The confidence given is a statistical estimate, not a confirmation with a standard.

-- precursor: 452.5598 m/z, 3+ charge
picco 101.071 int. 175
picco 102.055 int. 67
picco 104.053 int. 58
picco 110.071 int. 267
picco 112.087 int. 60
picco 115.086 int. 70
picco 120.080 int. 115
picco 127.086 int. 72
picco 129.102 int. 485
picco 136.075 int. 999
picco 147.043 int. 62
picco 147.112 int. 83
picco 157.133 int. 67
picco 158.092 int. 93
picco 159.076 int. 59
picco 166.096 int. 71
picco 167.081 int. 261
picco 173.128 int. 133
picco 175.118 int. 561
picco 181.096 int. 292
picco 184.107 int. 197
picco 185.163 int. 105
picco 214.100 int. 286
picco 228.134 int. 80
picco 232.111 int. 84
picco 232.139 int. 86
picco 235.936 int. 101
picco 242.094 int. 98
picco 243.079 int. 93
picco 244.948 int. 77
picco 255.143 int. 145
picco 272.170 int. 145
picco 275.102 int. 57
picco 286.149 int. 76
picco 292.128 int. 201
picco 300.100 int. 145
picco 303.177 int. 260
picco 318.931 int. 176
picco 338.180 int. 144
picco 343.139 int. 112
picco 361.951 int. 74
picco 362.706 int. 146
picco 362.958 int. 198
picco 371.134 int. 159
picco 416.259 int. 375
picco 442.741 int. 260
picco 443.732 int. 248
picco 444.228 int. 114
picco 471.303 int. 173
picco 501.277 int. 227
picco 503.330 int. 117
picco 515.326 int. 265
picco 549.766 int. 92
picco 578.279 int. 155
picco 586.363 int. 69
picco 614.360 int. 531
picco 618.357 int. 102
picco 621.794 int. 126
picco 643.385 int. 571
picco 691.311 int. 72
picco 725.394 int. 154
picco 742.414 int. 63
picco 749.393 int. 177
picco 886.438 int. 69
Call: LSGPDHMDSLKR
Confidence: almost certain, 99%
Close rivals: -
Calculated mass: 1354.6663 Da
Mass error: -6.5 ppm
Matched intensity: 19%
Bond coverage: 8 of 11
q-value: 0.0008
Observed mass: 1354.658 Da
Ion assignments: y1 at 175.12; y4 at 503.33; y5 at 618.36; y6 at 749.39; y7(2+) at 443.73; y9(2+) at 549.77; y10(2+) at 578.28; y11(2+) at 621.79; y1-17 at 158.09; a2 at 173.13; imm. M at 104.05; imm. H at 110.07; imm. R-17 at 112.09

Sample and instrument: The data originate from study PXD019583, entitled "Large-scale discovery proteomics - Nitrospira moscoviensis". Species sampled: Nitrospira moscoviensis. Conditions of this sample: run type: fraction series; strain: M-1; genome: NZ_CP011801.1; material: cells; medium: NOB mineral salts medium with nitrite; setting: membrane bioreactor, steady state; extract: soluble protein fraction, high pH reversed-phase fractionated; fraction: high pH fraction 3. Proteolysis: trypsin. MS/MS acquired on Q Exactive.